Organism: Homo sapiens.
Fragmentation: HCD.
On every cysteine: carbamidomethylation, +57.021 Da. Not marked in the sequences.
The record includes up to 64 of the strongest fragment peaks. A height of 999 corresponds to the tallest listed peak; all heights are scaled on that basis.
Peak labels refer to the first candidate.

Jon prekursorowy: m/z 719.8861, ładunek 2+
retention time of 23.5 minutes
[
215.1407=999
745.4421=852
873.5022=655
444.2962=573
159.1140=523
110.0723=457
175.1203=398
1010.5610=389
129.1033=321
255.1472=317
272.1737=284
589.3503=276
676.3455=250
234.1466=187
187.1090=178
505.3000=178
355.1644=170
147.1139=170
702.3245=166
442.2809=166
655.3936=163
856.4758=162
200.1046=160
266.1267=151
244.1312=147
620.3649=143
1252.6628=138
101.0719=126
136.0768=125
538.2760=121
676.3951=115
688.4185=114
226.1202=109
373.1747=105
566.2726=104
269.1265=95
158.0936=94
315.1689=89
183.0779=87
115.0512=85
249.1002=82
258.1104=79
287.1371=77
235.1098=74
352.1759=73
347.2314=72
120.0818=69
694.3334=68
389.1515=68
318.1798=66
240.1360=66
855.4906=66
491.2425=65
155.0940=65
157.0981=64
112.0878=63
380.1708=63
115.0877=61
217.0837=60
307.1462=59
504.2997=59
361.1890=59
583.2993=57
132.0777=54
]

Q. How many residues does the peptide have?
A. Its length is 14 residues.

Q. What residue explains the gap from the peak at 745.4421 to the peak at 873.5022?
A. The spacing comes out at 128.0601. That corresponds to glutamine (Q), residue mass 128.0586.

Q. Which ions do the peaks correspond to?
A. 745.4421 = y7; 873.5022 = y8; 159.1140 = a2; 110.0723 = imm. H; 175.1203 = y1; 1010.5610 = y9; 129.1033 = internal-VG-28; 255.1472 = y2-17; 272.1737 = y2; 589.3503 = y5; 187.1090 = b2; 442.2809 = y4; 856.4758 = y8-17; 266.1267 = internal-QH; 244.1312 = b3; 1252.6628 = y12; 101.0719 = imm. Q; 538.2760 = a6; 688.4185 = y6; 226.1202 = b3-18; 566.2726 = b6; 158.0936 = y1-17; 115.0512 = internal-GG; 120.0818 = imm. F; 694.3334 = b7; 157.0981 = internal-VG; 112.0878 = imm. R-17; 380.1708 = internal-GGQH; 361.1890 = internal-GVFG

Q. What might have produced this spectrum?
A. SVGGQHQGVFGLPR
Confidence in the match: 0.99

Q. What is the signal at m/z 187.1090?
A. The peak at m/z 187.1090 is b2: the first 2 residues (SV), charge 1+.

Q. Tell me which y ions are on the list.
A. y1, y2, y4, y5, y6, y7, y8, y9 and y12.